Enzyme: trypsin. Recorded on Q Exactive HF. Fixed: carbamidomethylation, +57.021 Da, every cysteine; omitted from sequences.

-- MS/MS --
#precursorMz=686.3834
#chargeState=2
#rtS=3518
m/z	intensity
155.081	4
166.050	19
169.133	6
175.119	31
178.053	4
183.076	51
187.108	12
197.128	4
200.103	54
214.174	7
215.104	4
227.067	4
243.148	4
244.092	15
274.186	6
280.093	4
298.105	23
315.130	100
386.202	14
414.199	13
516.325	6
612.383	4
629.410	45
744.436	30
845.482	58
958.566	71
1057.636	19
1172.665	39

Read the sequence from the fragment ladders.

A neutral mass of 1370.752 Da follows from the precursor at m/z 686.3834 with charge 2+.

Series: y; read from: C-terminus; start: water plus a proton (19.018):
y1 175.119: +156.101 = R
y2 274.186: +99.067 = V
y4 516.325: +242.139 = a gap consistent with E + L/I, or K + N
y5 629.410: +113.085 = L/I
y6 744.436: +115.026 = D
y7 845.482: +101.046 = T
y8 958.566: +113.084 = L/I
y9 1057.636: +99.070 = V
y10 1172.665: +115.029 = D
Mass difference, last y ion to MH+: 199.09 = a gap consistent with A + Q

Reading the b ions from the N-terminus, with a proton (1.007) as the start:
b2 200.103: +199.096 = a gap consistent with A + Q
b3 315.130: +115.027 = D
b4 414.199: +99.069 = V

Partial sequence: [gap 199.096]DVLTDL[gap 242.139]VR. L stands for leucine or isoleucine, which have the same mass.

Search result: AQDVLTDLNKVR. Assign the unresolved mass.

199.096 Da is AQ, whose residues add up to 199.096.
242.139 Da is NK, whose residues add up to 242.138.
The whole peptide comes to 1370.752 Da, against 1370.752 measured.

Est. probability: 0.99
Labelled peaks:
175.119: y1
183.076: b2-NH3
187.108: internal DV-CO
200.103: b2
215.104: internal DV
244.092: internal QD
274.186: y2
298.105: b3-NH3
315.130: b3
386.202: a4
414.199: b4
516.325: y4
612.383: y5-NH3
629.410: y5
744.436: y6
845.482: y7
958.566: y8
1057.636: y9
1172.665: y10